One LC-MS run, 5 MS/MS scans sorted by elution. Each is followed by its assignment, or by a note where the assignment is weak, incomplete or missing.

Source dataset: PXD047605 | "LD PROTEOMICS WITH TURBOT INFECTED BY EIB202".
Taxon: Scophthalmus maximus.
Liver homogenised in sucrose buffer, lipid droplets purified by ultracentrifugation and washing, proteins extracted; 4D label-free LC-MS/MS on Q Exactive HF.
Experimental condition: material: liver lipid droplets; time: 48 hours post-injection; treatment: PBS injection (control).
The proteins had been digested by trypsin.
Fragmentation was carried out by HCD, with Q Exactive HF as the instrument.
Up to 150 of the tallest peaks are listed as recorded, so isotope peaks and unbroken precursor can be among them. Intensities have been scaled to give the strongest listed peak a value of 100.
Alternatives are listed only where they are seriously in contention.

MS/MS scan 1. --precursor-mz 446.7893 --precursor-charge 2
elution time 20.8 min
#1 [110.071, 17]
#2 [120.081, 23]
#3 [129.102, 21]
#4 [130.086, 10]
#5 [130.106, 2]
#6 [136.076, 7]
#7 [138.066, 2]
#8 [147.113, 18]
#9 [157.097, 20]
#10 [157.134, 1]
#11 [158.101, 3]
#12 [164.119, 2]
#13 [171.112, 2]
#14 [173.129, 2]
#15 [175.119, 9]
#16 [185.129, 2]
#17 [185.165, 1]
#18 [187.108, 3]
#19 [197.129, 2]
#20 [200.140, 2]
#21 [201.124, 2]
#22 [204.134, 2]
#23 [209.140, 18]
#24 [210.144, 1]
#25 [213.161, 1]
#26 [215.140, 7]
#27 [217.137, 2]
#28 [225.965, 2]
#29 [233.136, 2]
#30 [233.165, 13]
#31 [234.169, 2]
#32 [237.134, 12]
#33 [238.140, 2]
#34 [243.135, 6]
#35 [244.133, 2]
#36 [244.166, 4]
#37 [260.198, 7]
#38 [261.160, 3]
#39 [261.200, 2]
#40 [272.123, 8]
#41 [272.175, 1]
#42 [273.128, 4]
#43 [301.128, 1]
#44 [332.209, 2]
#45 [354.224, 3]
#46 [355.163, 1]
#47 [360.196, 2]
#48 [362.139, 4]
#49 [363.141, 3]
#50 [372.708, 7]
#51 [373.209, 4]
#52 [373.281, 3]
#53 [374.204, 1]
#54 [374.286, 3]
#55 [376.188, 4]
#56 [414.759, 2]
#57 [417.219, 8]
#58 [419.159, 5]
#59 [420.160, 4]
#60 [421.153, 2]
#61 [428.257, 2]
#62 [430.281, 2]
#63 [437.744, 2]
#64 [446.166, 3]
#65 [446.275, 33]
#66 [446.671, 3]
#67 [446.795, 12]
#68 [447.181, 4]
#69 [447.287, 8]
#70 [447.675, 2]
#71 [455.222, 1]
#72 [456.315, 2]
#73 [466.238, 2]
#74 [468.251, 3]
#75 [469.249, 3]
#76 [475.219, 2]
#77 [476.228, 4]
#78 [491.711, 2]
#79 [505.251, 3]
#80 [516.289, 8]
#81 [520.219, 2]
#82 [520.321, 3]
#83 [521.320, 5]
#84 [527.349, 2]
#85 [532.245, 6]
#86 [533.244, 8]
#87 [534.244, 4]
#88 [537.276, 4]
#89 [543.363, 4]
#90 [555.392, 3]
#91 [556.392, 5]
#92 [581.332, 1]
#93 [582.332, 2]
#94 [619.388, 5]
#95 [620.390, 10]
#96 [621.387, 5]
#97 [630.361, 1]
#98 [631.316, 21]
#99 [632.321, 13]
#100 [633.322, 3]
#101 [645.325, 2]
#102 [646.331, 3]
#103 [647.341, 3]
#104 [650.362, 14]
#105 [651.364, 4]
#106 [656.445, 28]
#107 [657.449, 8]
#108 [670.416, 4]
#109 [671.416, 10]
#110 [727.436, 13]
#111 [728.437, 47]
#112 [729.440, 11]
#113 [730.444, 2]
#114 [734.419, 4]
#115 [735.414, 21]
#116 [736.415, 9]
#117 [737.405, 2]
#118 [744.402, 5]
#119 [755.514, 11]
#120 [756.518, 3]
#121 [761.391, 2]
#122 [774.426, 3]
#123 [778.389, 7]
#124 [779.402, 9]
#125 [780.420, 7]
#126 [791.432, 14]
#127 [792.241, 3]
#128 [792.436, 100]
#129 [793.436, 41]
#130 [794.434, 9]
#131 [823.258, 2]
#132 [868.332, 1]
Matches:
1. HVLLLAAR, probability 80%
Peaks accounted for: {"110.071": "Imm-H", "175.119": "y1", "209.140": "a2", "210.144": "a2+i", "237.134": "b2", "238.140": "b2+i", "332.209": "b3-H2O", "430.281": "y4", "543.363": "y5", "656.445": "y6", "657.449": "y6+i", "755.514": "y7", "756.518": "y7+i"}
Further peaks fit a co-eluting peptide: VGDVM[+15.9949]IIK (2+), giving y1 147.113, b2 157.097, y2 260.198, b3 272.123, y3 373.281, y5 619.388, b6 631.316, b7 744.402, y7 791.432

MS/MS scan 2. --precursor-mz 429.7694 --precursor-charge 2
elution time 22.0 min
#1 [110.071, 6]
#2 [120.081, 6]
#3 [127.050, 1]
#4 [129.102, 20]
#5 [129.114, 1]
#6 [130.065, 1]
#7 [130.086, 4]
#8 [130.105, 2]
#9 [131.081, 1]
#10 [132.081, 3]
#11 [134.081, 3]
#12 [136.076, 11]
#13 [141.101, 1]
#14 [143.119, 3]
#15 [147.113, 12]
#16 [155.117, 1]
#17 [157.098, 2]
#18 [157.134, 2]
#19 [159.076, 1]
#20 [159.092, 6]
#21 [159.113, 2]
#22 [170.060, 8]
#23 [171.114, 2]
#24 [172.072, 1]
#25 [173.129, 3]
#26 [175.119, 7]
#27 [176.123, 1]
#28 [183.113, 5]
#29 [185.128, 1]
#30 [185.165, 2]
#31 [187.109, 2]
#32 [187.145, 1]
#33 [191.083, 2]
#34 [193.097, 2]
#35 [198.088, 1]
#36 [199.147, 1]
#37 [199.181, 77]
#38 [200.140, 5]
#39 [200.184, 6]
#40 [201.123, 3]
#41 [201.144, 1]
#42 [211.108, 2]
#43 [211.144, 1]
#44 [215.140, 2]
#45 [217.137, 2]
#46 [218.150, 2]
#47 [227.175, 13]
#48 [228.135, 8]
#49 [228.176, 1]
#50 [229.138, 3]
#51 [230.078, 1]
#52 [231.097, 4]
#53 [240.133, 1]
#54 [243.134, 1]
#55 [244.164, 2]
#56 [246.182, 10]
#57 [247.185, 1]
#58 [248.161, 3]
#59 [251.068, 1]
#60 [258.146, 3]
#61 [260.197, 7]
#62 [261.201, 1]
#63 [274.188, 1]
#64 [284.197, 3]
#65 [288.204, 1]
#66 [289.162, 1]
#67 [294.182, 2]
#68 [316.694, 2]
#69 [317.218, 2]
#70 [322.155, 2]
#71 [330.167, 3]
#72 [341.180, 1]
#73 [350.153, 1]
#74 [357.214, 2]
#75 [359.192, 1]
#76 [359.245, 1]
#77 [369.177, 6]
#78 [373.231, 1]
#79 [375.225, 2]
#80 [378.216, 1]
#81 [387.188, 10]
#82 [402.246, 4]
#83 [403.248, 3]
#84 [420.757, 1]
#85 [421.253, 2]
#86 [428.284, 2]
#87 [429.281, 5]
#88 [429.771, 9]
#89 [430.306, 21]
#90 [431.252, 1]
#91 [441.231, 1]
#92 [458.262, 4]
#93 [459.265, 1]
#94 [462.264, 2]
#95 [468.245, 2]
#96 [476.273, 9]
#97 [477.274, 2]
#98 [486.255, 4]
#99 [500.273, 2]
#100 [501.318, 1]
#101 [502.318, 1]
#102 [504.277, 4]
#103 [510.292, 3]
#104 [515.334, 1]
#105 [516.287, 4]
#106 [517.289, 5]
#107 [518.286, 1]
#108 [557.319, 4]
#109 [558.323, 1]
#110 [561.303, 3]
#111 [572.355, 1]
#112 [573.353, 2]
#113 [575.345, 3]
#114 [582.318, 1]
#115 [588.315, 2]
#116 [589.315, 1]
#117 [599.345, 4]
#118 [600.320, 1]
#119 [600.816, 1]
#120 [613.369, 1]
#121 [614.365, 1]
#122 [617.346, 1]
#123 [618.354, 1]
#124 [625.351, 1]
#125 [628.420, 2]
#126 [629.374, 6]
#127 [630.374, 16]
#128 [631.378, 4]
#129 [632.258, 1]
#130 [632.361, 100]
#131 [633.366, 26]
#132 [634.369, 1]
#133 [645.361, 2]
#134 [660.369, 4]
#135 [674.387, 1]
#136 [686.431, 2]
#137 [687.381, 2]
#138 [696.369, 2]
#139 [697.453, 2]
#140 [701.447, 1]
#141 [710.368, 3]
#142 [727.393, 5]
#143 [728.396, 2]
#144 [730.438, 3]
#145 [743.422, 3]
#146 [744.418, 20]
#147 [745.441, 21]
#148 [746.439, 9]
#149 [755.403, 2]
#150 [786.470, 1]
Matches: unidentified

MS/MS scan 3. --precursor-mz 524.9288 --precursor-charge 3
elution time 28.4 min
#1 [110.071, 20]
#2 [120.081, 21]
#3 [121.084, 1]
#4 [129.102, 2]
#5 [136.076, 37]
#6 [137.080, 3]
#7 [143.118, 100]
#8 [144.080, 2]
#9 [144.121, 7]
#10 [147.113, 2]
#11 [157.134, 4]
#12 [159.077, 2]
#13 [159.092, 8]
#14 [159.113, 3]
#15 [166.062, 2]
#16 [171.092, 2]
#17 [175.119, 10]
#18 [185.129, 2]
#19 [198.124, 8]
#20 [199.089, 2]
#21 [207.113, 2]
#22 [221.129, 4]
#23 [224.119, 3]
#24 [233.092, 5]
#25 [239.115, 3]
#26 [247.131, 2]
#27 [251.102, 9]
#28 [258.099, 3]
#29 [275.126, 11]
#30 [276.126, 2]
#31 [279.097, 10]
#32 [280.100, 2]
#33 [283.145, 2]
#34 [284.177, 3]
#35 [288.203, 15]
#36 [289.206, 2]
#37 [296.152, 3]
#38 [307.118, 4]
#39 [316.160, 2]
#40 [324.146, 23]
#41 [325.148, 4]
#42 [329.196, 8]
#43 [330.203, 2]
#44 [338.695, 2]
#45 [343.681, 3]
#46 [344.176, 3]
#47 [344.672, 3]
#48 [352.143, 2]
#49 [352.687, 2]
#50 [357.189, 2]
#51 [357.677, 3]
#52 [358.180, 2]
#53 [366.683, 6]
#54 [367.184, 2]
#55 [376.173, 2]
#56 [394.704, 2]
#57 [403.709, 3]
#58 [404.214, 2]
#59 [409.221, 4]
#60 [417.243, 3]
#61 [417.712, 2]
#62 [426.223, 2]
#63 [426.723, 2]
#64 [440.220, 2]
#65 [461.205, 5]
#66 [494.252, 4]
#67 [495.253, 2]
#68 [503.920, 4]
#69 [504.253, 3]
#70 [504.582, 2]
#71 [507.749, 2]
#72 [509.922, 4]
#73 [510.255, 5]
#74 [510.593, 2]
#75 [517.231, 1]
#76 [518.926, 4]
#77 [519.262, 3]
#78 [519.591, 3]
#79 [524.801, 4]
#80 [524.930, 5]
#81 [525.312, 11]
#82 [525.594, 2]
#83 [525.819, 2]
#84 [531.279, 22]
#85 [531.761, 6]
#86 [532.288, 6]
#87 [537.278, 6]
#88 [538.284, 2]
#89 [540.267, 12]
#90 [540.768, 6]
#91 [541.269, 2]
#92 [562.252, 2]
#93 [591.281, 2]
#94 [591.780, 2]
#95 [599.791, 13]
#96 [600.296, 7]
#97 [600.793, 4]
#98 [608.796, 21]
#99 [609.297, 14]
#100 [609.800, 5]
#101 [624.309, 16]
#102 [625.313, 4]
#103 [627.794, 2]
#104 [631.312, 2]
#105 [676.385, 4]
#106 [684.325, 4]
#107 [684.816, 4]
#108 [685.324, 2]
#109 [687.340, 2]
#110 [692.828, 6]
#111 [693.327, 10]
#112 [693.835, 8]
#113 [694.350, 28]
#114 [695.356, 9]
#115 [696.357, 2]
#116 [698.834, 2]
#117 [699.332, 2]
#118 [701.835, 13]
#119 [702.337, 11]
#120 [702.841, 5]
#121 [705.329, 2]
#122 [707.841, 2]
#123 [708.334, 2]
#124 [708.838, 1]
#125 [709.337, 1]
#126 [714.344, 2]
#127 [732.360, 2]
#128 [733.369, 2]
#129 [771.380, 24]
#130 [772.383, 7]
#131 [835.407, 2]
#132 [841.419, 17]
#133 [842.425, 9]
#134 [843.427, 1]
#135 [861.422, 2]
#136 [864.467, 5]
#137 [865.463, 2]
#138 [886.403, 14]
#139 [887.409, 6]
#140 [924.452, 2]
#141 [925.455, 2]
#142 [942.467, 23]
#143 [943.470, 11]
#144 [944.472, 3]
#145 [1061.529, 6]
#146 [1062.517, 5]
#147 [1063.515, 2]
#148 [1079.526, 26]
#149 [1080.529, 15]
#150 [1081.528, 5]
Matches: unidentified
Several fragments fit a peptide of similar m/z: YDFSQSFR (2+), giving y1 175.119, b2 279.097, y3 409.221, y4 537.278, y5 624.309, y6 771.380, y7 886.403

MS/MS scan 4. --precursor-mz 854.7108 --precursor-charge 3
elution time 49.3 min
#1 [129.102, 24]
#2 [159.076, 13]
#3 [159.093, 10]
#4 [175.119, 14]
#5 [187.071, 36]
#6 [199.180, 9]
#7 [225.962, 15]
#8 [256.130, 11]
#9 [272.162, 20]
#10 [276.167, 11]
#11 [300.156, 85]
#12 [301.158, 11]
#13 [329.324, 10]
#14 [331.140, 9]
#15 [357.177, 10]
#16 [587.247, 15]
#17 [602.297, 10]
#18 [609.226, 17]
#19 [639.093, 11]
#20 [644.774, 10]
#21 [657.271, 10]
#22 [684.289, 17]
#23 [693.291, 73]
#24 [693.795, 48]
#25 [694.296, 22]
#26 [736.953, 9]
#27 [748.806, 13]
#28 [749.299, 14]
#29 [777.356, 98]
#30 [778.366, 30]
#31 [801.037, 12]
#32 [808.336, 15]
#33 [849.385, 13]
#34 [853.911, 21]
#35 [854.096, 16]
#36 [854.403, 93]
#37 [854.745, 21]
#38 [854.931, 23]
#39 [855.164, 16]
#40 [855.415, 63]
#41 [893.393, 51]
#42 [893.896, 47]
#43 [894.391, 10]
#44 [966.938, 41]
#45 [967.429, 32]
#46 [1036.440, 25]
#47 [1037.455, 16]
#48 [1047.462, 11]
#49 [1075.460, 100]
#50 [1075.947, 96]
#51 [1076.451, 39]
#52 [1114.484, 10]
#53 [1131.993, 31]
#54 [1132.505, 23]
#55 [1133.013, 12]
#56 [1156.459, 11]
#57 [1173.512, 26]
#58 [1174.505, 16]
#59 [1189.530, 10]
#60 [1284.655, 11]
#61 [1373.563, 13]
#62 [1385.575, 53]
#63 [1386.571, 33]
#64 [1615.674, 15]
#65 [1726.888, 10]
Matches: no peptide assigned

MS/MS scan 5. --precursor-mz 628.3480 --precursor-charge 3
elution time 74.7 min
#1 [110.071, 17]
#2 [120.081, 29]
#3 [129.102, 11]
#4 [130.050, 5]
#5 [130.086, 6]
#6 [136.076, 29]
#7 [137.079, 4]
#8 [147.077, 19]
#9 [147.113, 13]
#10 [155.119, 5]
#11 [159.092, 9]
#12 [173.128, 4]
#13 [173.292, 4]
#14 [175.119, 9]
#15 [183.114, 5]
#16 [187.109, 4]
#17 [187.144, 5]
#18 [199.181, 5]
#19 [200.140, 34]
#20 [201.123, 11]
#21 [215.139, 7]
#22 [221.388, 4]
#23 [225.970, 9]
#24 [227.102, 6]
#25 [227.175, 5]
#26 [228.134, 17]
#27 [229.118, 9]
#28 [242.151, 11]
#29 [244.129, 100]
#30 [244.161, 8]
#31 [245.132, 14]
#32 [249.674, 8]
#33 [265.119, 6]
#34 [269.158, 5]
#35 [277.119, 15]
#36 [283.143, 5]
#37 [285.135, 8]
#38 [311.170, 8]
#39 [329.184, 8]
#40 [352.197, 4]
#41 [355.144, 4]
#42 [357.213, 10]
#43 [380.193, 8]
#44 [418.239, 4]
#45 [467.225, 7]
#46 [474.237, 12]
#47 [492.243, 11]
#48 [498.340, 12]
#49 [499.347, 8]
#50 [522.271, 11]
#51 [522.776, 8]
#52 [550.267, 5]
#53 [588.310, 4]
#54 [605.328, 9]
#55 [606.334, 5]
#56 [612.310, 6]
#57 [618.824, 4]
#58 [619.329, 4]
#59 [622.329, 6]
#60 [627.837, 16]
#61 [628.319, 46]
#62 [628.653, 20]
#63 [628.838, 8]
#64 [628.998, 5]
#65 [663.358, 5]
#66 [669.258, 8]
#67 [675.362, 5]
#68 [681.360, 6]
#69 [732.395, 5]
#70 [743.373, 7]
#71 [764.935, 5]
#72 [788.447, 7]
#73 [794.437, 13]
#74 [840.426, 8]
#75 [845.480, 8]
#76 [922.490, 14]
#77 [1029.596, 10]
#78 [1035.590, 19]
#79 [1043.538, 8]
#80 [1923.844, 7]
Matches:
1. NITYLPPGQSTLLQLPQ, probability 90%
Peaks accounted for: {"130.050": "y1-NH3", "136.076": "Imm-Y", "137.079": "Imm-Y+i", "147.077": "y1", "200.140": "a2", "227.102": "y2-NH3", "228.134": "b2", "244.129": "y2", "245.132": "y2+i", "311.170": "b3-H2O", "329.184": "b3", "357.213": "y3", "380.193": "internal-PPGQ", "467.225": "internal-PPGQS", "474.237": "b4-H2O", "492.243": "b4", "605.328": "b5", "606.334": "b5+i"}